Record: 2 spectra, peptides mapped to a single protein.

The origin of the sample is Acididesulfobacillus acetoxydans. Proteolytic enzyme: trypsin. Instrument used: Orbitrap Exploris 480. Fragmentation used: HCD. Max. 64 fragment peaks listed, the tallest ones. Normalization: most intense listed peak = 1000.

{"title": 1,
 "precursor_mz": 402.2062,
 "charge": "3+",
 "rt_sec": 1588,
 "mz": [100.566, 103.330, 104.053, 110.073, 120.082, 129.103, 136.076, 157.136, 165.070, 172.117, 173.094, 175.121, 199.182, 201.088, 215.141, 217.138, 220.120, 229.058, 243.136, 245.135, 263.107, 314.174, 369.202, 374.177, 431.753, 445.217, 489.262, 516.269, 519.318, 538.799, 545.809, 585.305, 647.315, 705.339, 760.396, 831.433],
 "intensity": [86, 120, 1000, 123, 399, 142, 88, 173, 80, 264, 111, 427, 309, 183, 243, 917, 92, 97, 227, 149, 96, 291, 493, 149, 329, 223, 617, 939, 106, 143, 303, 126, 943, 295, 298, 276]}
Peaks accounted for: immonium M 104.053; y5 647.315; y4 516.269; a2 217.138; y3 369.202; y1 175.121; immonium F 120.082; y6 760.396; int(LEA) 314.174; y7 831.433; int(LE-CO) 215.141; int(LE) 243.136; b4 445.217; int(EA) 201.088; b3 374.177; b2 245.135; immonium H 110.073; int(EA-CO) 173.094
Best match: MLEAIMFGHR
Match confidence: secure, 99%

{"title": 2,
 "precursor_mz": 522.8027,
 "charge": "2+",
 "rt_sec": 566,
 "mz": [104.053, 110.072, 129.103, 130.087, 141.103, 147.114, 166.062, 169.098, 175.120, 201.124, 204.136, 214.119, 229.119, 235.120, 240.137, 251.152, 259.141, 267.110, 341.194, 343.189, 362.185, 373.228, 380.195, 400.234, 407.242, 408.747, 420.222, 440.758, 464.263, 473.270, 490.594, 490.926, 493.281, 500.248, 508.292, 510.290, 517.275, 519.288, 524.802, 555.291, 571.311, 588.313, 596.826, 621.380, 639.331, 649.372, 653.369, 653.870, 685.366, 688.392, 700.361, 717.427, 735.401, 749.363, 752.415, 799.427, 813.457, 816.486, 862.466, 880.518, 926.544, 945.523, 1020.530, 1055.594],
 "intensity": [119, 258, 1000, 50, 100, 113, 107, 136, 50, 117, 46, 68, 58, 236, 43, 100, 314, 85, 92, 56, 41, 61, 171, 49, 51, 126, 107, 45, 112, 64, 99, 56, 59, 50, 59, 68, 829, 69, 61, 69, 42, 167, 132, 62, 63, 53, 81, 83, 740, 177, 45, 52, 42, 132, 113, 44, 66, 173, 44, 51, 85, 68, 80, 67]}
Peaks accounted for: y1-H2O 129.103; y6 688.392; y7 816.486; y7^2+ 408.747; a2 201.124; y1 147.114; y8-H2O^2+ 464.263; y8 945.523; y8^2+ 473.270; b2 229.119; y1-NH3 130.087; y7-NH3^2+ 400.234; b6 700.361; b7 799.427; y5-H2O 571.311
Best match: VEKVEDVVK
Match confidence: secure, 99%
Probable second peptide in the scan: MKLHELKPAPGSTR, 3+, precursor 522.29. Ions: y1 175.120; b3 373.228; y4 420.222; b4 510.290; y5 517.275; y6 588.313; b5 639.331; y7 685.366; b6 752.415; y8 813.457; b7 880.518; y9 926.544; y10 1055.594

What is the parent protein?
Polyribonucleotide nucleotidyltransferase (pnp, A0A8S0WH99).

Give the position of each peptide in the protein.
MLEAIMFGHR (202-211), VEKVEDVVK (670-678).

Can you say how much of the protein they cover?
The peptides cover 19 of the 718 residues, i.e. 3%.